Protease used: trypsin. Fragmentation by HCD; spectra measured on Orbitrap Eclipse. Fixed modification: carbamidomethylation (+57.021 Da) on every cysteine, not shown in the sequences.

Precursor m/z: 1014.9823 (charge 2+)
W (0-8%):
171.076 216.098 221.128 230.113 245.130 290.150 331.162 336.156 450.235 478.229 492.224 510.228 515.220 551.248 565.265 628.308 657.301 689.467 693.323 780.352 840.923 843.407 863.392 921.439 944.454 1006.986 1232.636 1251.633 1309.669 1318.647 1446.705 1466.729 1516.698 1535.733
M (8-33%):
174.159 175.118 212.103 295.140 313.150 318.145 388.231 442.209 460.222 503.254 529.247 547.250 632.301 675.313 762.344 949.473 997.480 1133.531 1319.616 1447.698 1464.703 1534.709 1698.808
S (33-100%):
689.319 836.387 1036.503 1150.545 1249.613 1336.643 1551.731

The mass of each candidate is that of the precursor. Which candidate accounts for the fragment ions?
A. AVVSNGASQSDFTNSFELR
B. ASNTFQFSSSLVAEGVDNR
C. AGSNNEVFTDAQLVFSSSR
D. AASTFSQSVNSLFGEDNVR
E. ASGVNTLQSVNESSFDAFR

D, namely AASTFSQSVNSLFGEDNVR. For the b and y ions, the match counts are 1 for A, 3 for B, 3 for C, 20 for D and 2 for E.

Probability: 99%
Annotated peaks: 175.12 (y1) | 212.10 (b3-H2O) | 216.10 (int. SQ) | 230.11 (b3) | 313.15 (b4-H2O) | 318.15 (int. STF-H2O) | 331.16 (b4) | 336.16 (int. STF) | 388.23 (y3) | 450.24 (a5) | 460.22 (b5-H2O) | 478.23 (b5) | 503.25 (y4) | 547.25 (b6-H2O) | 565.27 (b6) | 632.30 (y5) | 675.31 (b7-H2O) | 689.32 (y6) | 693.32 (b7) | 762.34 (b8-H2O) | 780.35 (b8) | 836.39 (y7) | 949.47 (y8) | 1036.50 (y9) | 1133.53 (y10-NH3) | 1150.55 (y10) | 1249.61 (y11) | 1318.65 (y12-H2O) | 1319.62 (y12-NH3) | 1336.64 (y12) | 1446.71 (y13-H2O) | 1464.70 (y13) | 1534.71 (y14-NH3) | 1551.73 (y14) | 1698.81 (y15)